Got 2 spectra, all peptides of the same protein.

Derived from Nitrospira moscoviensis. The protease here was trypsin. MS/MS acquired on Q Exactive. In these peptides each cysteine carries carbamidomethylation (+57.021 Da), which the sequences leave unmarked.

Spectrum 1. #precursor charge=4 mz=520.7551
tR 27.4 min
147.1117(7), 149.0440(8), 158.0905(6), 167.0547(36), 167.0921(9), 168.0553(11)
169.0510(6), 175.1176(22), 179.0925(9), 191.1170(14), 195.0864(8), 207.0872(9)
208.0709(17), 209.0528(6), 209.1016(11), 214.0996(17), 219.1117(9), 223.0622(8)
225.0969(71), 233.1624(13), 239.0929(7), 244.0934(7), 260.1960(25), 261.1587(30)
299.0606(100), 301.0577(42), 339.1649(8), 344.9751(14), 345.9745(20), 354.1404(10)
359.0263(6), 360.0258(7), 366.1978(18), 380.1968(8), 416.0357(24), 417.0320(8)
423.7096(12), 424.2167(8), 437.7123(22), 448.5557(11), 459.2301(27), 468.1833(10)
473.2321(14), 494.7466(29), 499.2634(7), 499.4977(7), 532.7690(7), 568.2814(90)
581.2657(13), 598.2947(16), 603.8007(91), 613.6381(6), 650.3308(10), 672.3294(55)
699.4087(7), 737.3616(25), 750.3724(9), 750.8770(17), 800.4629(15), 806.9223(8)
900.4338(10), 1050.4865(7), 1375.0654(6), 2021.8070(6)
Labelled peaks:
175.1176: y1
366.1978: y6 2+
459.2301: y8 2+
494.7466: y9 2+
568.2814: y10 2+
603.8007: y11 2+
672.3294: y12 2+
448.5557: y12 3+
750.3724: y13 2+
806.9223: y14 2+
225.0969: b2
354.1404: b3
468.1833: b4
581.2657: b5
737.3616: b6
437.7123: b7 2+
473.2321: b8 2+
158.0905: y1-NH3
900.4338: y8-NH3
207.0872: b2-H2O
191.1170: int AF-CO
209.1016: int HA
219.1117: int AF
244.0934: int EN
Rank 1: SHENLK(+27.99)HAFAGESQANRR
Chance of being right: 0.90

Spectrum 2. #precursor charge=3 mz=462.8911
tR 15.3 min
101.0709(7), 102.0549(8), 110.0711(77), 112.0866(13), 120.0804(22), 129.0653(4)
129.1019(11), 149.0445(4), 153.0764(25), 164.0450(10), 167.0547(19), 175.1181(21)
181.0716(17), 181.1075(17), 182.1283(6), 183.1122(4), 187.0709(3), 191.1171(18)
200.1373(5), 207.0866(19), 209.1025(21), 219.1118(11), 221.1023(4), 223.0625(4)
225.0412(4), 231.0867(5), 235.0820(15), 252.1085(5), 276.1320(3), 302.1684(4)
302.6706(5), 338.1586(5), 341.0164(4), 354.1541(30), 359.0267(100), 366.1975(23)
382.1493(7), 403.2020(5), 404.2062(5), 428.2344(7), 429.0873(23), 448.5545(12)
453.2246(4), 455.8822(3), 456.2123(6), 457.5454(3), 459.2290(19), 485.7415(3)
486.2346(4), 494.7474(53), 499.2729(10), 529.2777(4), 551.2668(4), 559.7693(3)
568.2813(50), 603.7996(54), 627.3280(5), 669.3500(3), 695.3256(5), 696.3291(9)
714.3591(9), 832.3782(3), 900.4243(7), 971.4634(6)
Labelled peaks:
175.1181: y1
366.1975: y6 2+
459.2290: y8 2+
494.7474: y9 2+
568.2813: y10 2+
603.7996: y11 2+
181.0716: b1
252.1085: b2
428.2344: y3-NH3
499.2729: y4-NH3
627.3280: y5-NH3
714.3591: y6-NH3
900.4243: y8-NH3
971.4634: y9-NH3
485.7415: y9-H2O 2+
486.2346: y9-NH3 2+
559.7693: y10-NH3 2+
153.0764: a1
129.0653: int AG
187.0709: int GE
191.1171: int AF-CO
219.1118: int AF
276.1320: int FAG
101.0709: imm. Q
102.0549: imm. E
110.0711: imm. H
112.0866: imm. R-NH3
120.0804: imm. F
Rank 1: (+43.01)-HAFAGESQANRR
Chance of being right: 0.85

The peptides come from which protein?
Rubrerythrin (rbr, A0A0K2GJA4).

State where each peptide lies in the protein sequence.
SHENLKHAFAGESQANRR (10-27), HAFAGESQANRR (16-27).

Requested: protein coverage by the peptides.
They account for 18 of the protein's 141 residues (13%).